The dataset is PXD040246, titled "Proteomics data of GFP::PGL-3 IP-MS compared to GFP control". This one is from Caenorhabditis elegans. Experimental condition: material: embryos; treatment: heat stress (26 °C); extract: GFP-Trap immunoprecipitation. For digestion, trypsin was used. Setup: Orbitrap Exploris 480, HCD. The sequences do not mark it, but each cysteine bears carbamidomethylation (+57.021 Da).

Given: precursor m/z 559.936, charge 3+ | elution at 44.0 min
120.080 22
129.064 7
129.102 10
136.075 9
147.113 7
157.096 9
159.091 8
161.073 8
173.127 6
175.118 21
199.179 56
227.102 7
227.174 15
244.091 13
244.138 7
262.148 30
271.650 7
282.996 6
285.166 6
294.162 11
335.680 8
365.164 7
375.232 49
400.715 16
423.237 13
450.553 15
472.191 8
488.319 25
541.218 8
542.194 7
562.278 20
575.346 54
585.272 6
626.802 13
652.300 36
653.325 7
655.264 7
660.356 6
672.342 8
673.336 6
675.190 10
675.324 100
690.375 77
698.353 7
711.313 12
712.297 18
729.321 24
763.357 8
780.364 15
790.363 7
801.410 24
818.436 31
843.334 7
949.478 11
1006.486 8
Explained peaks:
690.375: y6
199.179: internal LL-CO
575.346: y5
375.232: y3
818.436: y7
262.148: y2
488.319: y4
801.410: y7-NH3
729.321: b7
175.118: y1
712.297: b7-NH3
400.715: y7-H2O++
227.174: internal LL
244.091: internal EN
711.313: b7-H2O
949.478: y8
157.096: a2
1006.486: y9
541.218: b5-H2O
843.334: b8-NH3
655.264: b6-NH3
244.138: y2-H2O
542.194: b5-NH3
673.336: y12-NH3++
Proposed sequence: SPMENIGMQDSLLSR - 99%
Modifications: none | Formula: C68H116N20O25S2 | Share of listed intensity explained: 57% | Cleavages seen: 9 of 14 | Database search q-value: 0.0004 | Protein match: DNA replication licensing factor MCM3 (mcm-3, Q9XVR7) | Organism: Caenorhabditis elegans